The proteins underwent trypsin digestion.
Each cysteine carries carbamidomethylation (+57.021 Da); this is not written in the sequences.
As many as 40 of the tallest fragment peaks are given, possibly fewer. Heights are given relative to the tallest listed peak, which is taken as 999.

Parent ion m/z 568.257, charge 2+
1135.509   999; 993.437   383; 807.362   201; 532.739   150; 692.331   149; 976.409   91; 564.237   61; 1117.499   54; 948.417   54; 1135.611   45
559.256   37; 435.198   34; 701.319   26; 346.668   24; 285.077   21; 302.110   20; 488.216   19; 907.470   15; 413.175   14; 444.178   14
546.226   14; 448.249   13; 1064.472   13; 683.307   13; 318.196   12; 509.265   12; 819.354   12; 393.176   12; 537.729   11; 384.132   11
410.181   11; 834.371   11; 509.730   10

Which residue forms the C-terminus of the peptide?
The residue is arginine (R).

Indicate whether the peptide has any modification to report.
No, none to report.

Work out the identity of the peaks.
435.198  y3+ +MER
564.237  y4+ +E
692.331  y5+ +K
346.668  y5++
807.362  y6+ +D
993.437  y7+ +W
1064.472  y8+ +A
532.739  y8++
444.178  b4+
701.319  b6+ +KE
546.226  y4-H2O+
976.409  y7-NH3+
488.216  y7-H2O++
683.307  b6-H2O+
559.256  parent-H2O++
1135.509  parent+
302.110  internal WD

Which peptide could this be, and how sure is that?
AAWDKEMER (0.99)

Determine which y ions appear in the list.
y3, y4, y5, y6, y7 and y8.

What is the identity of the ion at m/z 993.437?
The annotation at m/z 993.437 is y7+, which stands for the last 7 residues (WDKEMER), charge 1+.

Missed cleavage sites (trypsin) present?
1 (after K5).